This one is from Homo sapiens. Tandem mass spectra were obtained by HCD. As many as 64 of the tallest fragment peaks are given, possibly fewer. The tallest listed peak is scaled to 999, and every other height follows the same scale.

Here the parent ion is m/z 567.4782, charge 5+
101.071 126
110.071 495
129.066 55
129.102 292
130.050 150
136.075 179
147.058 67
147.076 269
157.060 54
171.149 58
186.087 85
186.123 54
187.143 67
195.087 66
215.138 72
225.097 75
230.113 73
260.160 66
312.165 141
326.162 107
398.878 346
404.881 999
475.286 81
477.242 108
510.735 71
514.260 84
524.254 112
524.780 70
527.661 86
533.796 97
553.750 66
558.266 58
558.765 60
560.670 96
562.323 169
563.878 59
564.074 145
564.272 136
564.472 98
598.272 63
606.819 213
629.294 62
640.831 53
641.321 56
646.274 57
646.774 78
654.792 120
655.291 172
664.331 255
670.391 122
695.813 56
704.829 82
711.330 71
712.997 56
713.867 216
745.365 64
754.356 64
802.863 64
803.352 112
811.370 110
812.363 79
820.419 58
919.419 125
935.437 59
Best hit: NSHQNKGHYQNVVDVREEHSSKLQ
Confidence: 90%
Monoisotopic mass: 2832.3652 Da | Protein: Semenogelin-2 (SEMG2, Q02383) | Protein's organism: Homo sapiens | Precursor neutral mass: 2832.355 Da
Matched peaks: 147.076: y1 +Q; 260.160: y2 +L; 475.286: y4 +SK; 562.323: y5 +S; 606.819: y10^2; 404.881: y10^3; 664.331: y11^2 +D; 713.867: y12^2 +V; 820.419: y14^2 +NV; 654.792: b11^2; 811.370: b14^2 +VVD; 129.066: y1-H2O; 130.050: y1-NH3; 225.097: b4-H2O^2; 646.274: b11-NH3^2; 695.813: b12-NH3^2; 802.863: b14-NH3^2; 563.878: precursor-H2O^5; 564.074: precursor-NH3^5; 186.123: internal-KG; 195.087: internal-GH; 514.260: internal-VREE; 101.071: imm Q; 110.071: imm H; 136.075: imm Y; 564.272: precursor-NH3^5 M+1; 564.472: precursor-NH3^5 M+2; 646.774: b11-NH3^2 M+1; 655.291: b11^2 M+1